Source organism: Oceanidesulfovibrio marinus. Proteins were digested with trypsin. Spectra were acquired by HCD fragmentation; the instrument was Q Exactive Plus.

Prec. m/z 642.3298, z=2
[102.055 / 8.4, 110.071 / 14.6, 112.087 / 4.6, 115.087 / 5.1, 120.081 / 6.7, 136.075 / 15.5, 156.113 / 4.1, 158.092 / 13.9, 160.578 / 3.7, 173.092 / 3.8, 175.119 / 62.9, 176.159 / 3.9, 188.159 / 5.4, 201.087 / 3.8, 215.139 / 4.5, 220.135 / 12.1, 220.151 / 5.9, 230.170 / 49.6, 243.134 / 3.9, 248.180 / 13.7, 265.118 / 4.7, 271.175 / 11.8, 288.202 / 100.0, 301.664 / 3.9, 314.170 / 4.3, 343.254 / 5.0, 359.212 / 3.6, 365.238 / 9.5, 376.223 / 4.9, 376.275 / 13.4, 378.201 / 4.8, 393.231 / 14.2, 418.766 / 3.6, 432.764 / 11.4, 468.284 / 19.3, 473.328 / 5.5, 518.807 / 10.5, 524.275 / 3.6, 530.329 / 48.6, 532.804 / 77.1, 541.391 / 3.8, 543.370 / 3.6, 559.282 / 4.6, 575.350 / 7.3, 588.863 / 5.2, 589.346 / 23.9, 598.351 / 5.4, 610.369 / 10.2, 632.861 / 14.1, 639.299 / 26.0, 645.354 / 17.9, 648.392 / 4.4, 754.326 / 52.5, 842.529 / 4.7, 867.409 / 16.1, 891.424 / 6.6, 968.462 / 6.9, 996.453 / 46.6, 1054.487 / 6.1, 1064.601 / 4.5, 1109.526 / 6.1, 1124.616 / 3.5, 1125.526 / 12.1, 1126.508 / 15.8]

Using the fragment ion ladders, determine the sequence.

For precursor m/z 642.3298 and charge 2+: neutral mass 1282.645 Da.

The y-ion series, read from the C-terminus, with a start of 19.018 (water plus a proton):
y1 175.119: +156.101 = R
y2 288.202: +113.083 = L/I
y4 530.329: +242.127 = perhaps E + L/I (order unknown)
y5 645.354: +115.025 = D
y7 891.424: +246.070 = perhaps D + M (order unknown)
From the last y ion up to MH+: 392.23 = Y with the terminal +229.16

b series (read from the N-terminus; start 1.007, a proton):
b1 393.231: +392.224 = Y with the terminal +229.16
b2 524.275: +131.044 = M
b3 639.299: +115.024 = D
b4 754.326: +115.027 = D
b5 867.409: +113.083 = L/I
b6 996.453: +129.044 = E
b7 1109.526: +113.073 = L/I
Between the last b ion and the whole peptide (MH+ - H2O): 156.12 = R

The match is the peptide [TMT6plex]-YMDDLEIR. Its calculated mass is 1282.643 Da. These steps cannot tell L from I.

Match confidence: 99%
Ions assigned: {"102.055": "Imm-E", "112.087": "Imm-R-NH3", "136.075": "Imm-Y", "158.092": "y1-NH3", "175.119": "y1", "215.139": "int. LE-CO", "230.170": "cleaved tag", "243.134": "int. LE", "271.175": "y2-NH3", "288.202": "y2", "365.238": "a1", "393.231": "b1", "524.275": "b2", "530.329": "y4", "639.299": "b3", "645.354": "y5", "754.326": "b4", "867.409": "b5", "891.424": "y7", "968.462": "a6", "996.453": "b6", "1109.526": "b7"}